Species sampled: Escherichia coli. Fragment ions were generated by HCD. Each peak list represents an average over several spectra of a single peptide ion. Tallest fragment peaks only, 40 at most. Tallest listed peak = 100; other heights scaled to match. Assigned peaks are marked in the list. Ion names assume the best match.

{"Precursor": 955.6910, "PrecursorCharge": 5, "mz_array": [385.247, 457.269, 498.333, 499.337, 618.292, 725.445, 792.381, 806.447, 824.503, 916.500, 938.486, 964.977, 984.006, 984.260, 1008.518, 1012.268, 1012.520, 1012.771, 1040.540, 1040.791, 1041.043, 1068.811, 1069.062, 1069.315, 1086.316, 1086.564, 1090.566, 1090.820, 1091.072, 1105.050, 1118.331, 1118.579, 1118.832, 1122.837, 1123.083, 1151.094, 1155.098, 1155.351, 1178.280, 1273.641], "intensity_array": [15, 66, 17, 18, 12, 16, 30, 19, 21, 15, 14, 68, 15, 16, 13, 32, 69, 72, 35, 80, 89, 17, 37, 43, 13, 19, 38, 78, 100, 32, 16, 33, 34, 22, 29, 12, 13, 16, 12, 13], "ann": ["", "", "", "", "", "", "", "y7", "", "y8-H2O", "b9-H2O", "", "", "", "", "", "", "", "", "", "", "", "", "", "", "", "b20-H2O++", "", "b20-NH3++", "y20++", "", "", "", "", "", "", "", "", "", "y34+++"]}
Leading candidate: SAEQSLINLATDHLDLLLIHRPDPLMDADEVADAFKHLHQSGK
Probability correct: 0.60
Also possible: something unlisted, 0.40